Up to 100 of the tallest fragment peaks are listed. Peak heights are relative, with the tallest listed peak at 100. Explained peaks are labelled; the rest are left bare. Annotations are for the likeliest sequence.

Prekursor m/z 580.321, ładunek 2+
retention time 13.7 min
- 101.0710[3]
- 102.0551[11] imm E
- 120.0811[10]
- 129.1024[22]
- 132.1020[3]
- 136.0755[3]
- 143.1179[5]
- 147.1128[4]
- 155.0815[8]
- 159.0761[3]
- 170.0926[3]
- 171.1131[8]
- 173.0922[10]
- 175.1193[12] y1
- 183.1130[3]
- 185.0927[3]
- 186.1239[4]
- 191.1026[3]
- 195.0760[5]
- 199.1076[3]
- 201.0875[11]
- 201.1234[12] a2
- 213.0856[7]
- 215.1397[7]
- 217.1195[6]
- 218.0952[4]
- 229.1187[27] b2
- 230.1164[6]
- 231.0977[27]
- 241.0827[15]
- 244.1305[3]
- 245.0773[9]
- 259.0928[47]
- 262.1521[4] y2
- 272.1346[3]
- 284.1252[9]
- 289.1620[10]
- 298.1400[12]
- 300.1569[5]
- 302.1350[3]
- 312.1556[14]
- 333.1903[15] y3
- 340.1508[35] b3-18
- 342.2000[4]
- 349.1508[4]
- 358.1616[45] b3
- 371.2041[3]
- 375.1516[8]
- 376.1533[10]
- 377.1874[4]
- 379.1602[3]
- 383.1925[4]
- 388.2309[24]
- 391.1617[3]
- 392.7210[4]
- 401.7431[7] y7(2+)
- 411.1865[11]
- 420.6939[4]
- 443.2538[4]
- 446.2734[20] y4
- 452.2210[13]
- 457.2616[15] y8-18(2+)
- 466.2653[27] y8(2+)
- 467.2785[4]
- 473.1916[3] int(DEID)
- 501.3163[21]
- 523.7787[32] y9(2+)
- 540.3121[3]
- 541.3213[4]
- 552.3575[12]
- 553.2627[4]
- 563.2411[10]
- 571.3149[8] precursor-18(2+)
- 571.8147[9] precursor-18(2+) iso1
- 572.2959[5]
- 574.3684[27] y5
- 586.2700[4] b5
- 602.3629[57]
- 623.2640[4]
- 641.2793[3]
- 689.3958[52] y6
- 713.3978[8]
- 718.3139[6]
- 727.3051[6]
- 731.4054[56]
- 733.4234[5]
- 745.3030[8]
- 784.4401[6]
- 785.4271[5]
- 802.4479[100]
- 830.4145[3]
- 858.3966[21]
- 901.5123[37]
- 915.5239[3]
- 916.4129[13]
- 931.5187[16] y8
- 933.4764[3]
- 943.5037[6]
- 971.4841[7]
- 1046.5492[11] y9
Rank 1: LDEIDKIASR
Conf.: 99%
Molecular formula: C49H86N14O18; Calculated mass: 1158.6245 Da; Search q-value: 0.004; Precursor neutral mass: 1158.627 Da; Peptide ends: one end was not made by the enzyme

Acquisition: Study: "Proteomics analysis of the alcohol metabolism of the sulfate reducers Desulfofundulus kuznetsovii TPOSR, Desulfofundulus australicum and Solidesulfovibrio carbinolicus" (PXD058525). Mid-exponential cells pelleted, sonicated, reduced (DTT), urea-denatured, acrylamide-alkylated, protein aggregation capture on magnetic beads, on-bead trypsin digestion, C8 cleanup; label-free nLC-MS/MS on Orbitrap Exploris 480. Experimental condition: organism: Desulfofundulus kuznetsovii; strain: TPOSR; material: cells; genotype: wild type; treatment: electron donor: lactate (control); dose: 20 mM; time: mid-exponential phase; setting: 55 °C. Enzyme used for proteolysis: trypsin. For these measurements the instrument was Orbitrap Exploris 480 and fragmentation was done by HCD.